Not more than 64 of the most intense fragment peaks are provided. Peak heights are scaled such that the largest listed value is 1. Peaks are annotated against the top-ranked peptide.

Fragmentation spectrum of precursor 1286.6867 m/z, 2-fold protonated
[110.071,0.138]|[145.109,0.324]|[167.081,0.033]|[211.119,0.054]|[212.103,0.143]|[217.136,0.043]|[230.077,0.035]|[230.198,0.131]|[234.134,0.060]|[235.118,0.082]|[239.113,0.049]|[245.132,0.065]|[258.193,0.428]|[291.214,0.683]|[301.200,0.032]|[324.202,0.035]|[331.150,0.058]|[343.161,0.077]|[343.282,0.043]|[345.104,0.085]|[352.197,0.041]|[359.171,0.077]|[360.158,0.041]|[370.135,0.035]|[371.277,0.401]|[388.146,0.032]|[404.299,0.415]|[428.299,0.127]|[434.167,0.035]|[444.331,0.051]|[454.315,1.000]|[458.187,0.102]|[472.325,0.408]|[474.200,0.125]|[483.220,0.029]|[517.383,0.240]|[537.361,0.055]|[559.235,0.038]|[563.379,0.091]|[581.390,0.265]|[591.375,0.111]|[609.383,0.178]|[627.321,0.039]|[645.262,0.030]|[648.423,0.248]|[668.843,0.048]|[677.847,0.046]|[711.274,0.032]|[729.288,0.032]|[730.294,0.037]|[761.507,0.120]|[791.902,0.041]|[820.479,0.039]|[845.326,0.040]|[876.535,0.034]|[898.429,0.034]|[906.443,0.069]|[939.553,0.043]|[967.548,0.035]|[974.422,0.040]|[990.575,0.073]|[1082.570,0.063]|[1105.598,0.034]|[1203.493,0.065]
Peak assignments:
291.214,y1
404.299,y2
517.383,y3
648.423,y4
761.507,y5
876.535,y6
990.575,y7
1105.598,y8
258.193,b1
371.277,b2
472.325,b3
609.383,b4
820.479,b6
967.548,b7
1082.570,b8
627.321,b10++
677.847,b11++
791.902,b13++
906.443,b15++
454.315,b3-H2O
591.375,b4-H2O
668.843,b11-H2O++
230.198,a1
343.282,a2
444.331,a3
581.390,a4
939.553,a7
211.119,int(TH-CO)
212.103,int(PN)
217.136,int(IM-CO)
230.077,int(DN)
235.118,int(HP)
239.113,int(TH)
245.132,int(IM)
343.161,int(LDN)
345.104,int(DND)
352.197,int(ITH)
359.171,int(PNF)
360.158,int(DIM)
388.146,int(N[+0.9840]GNT)
434.167,int(NFN[+0.9840]G)
458.187,int(LDND)
474.200,int(PNFN[+0.9840])
645.262,int(PNFN[+0.9840]GN)
110.071,Imm-H
145.109,tag ion
Hits:
- [+144.1021]-IITHPNFN[+0.9840]GNTLDNDIMLIK[+144.1021], 0.98
PTMs: an iTRAQ 4-plex tag on the N-terminus, deamidation on N8 and an iTRAQ 4-plex tag on K20
Cleavages seen: 17 of 19
Protein match: Trypsin (P00761)
Residues: 78-97
Taxon: Sus scrofa
Order not fixed by the main ion series: P5-N6, G9-N10

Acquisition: organism=Mus musculus. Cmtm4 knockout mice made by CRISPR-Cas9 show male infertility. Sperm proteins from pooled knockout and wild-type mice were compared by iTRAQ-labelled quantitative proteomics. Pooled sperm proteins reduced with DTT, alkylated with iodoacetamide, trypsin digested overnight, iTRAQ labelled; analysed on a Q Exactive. Recorded for this sample: material: sperm; itraq mix: Cmtm4 knockout and wild type. The protein sample was treated with trypsin for digestion. Instrument of acquisition: Q Exactive.